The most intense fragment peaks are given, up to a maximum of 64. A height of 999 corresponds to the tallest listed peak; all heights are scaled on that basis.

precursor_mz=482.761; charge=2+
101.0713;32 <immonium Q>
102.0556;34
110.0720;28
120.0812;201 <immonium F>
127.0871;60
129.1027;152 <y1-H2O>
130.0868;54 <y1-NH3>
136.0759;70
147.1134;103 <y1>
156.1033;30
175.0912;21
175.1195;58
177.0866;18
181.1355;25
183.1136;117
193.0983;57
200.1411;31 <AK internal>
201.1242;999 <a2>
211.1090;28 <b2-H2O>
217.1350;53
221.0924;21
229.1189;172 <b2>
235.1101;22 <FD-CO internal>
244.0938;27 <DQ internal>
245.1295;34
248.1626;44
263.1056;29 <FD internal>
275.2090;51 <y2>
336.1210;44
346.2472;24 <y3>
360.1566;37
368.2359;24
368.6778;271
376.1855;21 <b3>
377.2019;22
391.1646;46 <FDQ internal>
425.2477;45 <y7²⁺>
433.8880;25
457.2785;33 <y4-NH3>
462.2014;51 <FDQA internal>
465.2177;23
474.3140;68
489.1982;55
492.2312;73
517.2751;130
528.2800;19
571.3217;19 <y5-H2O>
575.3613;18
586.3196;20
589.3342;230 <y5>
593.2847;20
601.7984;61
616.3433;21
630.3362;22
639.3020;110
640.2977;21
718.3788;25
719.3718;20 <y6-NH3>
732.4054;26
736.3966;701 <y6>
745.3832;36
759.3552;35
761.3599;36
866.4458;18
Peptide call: DLFDQAKK
Estimated probability: 0.99
Chemical formula: C43H69N11O14; Matched intensity: 62%; Backbone bonds with an ion: 6 of 7; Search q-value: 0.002; Source protein: ATP-dependent zinc metalloprotease FtsH (ftsH, A0A1M6DXY9); Location: 242-249; Precursor neutral mass: 963.507 Da

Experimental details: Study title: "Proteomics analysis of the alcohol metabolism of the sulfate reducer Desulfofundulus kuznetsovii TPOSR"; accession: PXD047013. The material is from Desulfofundulus sp. TPOSR. The sample: strain: TPOSR (DSM 110707); genome: GCF_011393055.1; material: cells; treatment: lactate (20 mM) as electron donor; time: mid-exponential phase. The proteins had been digested by trypsin. Spectra from Orbitrap Exploris 480, fragmentation method HCD.